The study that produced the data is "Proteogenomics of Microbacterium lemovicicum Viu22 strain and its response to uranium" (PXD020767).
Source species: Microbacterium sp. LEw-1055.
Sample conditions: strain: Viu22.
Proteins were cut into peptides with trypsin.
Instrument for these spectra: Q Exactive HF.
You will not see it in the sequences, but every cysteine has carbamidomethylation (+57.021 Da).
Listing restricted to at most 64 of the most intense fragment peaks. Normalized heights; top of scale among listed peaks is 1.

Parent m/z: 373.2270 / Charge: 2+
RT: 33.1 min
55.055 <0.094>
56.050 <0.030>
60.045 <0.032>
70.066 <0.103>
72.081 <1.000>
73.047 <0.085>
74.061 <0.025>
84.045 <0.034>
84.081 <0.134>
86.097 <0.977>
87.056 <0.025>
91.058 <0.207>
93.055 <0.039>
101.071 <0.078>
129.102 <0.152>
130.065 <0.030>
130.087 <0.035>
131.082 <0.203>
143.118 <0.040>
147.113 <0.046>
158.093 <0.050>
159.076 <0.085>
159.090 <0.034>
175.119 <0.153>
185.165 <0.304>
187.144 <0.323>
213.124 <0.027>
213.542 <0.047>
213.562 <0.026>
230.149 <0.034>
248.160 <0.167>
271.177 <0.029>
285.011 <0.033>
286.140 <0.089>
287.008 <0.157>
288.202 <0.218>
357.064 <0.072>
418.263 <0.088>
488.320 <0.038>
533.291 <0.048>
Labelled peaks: V immonium (72.081), T immonium (74.061), K-NH3 immonium (84.081), L/I immonium (86.097), y1-H2O (129.102), y1-NH3 (130.087), y1 (147.113), a2 (185.165), y2-H2O (230.149), y2 (248.160), int IDG (286.140), y4 (418.263), y5 (533.291)
Candidates:
#1 VIDGLTK (strong)
Chemical formula: C33H60N8O11 | Monoisotopic mass: 744.4382 Da | Bonds covered: 4 of 6 | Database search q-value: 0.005 | Neutral mass: 744.439 Da | Order not shown by the fragments: V1-I2, G4-L5